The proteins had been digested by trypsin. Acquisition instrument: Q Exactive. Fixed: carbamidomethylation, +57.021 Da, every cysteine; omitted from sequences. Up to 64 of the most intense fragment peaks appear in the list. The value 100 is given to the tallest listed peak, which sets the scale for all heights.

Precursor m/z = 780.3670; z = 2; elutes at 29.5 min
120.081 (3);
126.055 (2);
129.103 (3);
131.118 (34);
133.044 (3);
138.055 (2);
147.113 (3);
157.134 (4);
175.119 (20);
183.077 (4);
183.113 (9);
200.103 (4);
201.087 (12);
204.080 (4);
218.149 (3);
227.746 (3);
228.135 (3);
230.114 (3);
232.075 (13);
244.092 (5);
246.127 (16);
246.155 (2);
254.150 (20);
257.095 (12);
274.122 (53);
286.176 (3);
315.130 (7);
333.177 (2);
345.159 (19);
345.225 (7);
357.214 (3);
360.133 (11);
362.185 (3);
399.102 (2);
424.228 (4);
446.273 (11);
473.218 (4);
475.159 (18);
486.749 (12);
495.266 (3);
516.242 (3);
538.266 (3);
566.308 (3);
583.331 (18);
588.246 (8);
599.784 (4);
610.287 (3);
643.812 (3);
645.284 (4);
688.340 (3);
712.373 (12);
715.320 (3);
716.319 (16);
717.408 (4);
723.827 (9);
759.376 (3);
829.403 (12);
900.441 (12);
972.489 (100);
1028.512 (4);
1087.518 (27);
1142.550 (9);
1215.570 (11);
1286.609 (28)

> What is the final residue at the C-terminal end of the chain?
Residue: arginine (R).

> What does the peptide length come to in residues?
Residues: 13.

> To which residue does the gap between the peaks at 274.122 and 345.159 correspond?
The residue matching the gap of 71.037 is alanine (A), residue mass 71.037.

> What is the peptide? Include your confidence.
ICAQDPYEHTGLR
ID confidence: 99%

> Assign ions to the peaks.
mz,ion
133.044,Imm-C(cam)
175.119,y1
200.103,internal AQ
204.080,internal CA-CO
232.075,internal CA
244.092,internal QD
246.127,a2
274.122,b2
315.130,internal AQD
345.159,b3
345.225,y3
360.133,internal CAQ
446.273,y4
473.218,b4
475.159,internal CAQD
486.749,y8^2+
566.308,y5-NH3
583.331,y5
588.246,b5
599.784,y10-NH3^2+
643.812,y11^2+
712.373,y6
723.827,y12^2+
972.489,y8
1087.518,y9
1215.570,y10
1286.609,y11

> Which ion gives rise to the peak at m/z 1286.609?
m/z 1286.609 is y11: the last 11 residues (AQDPYEHTGLR), charge 1+.

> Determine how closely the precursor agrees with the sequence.
Since the calculated m/z is 780.3672, the error works out to -0.2 ppm.

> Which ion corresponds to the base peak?
m/z 972.489 = y8; the last 8 residues (PYEHTGLR), charge 1+.